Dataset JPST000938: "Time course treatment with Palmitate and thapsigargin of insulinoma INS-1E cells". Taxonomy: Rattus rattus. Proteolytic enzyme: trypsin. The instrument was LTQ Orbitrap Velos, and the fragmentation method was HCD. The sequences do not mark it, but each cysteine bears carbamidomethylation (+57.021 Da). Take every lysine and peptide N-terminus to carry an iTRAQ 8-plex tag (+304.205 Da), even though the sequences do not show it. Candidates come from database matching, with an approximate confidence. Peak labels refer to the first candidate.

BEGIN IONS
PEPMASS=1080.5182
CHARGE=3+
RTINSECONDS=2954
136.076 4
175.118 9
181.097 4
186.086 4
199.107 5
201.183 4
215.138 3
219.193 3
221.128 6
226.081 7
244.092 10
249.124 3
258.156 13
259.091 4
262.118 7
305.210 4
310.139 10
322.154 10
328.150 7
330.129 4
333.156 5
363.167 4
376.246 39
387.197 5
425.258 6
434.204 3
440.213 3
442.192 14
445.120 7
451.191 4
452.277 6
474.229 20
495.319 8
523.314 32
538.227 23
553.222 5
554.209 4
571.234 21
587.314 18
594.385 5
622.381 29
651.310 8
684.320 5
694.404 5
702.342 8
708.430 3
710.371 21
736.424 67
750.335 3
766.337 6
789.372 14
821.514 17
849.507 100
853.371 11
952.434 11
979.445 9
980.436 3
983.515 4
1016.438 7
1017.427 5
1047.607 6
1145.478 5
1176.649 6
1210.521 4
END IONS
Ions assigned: 136.08 is imm. Y; 175.12 is y_1+; 181.10 is internal-PT-H2O; 186.09 is internal-NA; 199.11 is internal-PT; 215.14 is internal-LT; 221.13 is internal-TF-CO; 226.08 is internal-EN-H2O; 244.09 is internal-EN; 249.12 is internal-TF; 258.16 is y_2-CH4SO+; 259.09 is internal-EE; 262.12 is internal-FN; 305.21 is intact tag; 310.14 is internal-PTE-H2O; 322.15 is y_2+; 328.15 is internal-PTE; 330.13 is internal-AEE; 333.16 is internal-FNA; 363.17 is internal-TFN; 376.25 is b_1+; 387.20 is y_3-CH4SO+; 434.20 is internal-TFNA; 442.19 is internal-PTEN; 451.19 is y_3+; 474.23 is y_4-CH4SO+; 495.32 is a_2+; 523.31 is b_2+; 538.23 is y_4+; 571.23 is internal-PTENE; 587.31 is y_5-CH4SO+; 594.39 is a_3+; 622.38 is b_3+; 651.31 is y_5+; 684.32 is internal-PTENEL; 702.34 is y_6-CH4SO+; 708.43 is a_4+; 736.42 is b_4+; 766.34 is y_6+; 789.37 is y_7-CH4SO+; 821.51 is a_5+; 849.51 is b_5+; 853.37 is y_7+; 952.43 is y_8-CH4SO+; 1016.44 is y_8+; 1017.43 is y_8+ 13C; 1047.61 is b_7+; 1145.48 is y_9+; 1176.65 is b_8+; 1210.52 is y_10-CH4SO+
Interpretation: AFVNLPTENELTFNAEEYSDISEM[Oxidation]R, 0.99
Molecular formula: C134[13C]7H215N34[15N]O50S | Mass error: +1.4 ppm | Explained intensity: 88% | Bonds covered: 16 of 24 | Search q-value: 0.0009 | Protein: Nck-associated protein 1 (Nckap1, P55161) | Location: 813-837 | Precursor neutral mass: 3238.533 Da | Residues whose order the peaks leave open: P6-T7, N9-E16